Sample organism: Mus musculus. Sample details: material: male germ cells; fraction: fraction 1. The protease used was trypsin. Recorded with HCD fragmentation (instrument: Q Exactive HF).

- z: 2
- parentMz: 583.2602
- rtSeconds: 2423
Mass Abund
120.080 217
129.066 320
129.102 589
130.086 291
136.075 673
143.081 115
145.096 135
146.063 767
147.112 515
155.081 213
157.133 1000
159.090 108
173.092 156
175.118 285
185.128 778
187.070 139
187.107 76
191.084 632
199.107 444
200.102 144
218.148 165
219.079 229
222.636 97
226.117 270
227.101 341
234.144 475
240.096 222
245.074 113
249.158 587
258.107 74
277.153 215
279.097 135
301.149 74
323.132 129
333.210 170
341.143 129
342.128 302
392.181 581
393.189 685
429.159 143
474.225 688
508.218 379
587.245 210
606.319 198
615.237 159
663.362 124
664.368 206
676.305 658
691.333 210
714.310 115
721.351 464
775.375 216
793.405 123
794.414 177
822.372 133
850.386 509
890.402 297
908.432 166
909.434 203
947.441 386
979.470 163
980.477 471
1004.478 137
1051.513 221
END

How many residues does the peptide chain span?
Its length is 10 residues.

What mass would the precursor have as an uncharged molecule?
1164.506 Da [(m/z − 1.00728) × 2].

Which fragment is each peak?
129.10 = y1-H2O; 130.09 = y1-NH3; 147.11 = y1; 159.09 = immonium W; 191.08 = a2; 219.08 = b2; 234.14 = y2; 333.21 = y3; 342.13 = internal PED; 429.16 = internal SPED; 474.23 = y8 2+; 606.32 = y5; 615.24 = internal PEDSW; 714.31 = internal PEDSWV; 721.35 = y6; 850.39 = y7; 947.44 = y8

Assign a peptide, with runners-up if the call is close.
MSPEDSWVSK
How sure: high

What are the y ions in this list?
y1, y2, y3, y5, y6, y7 and y8.

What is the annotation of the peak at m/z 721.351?
The ion at m/z 721.351 is y6, corresponding to the last 6 residues (DSWVSK), charge 1+.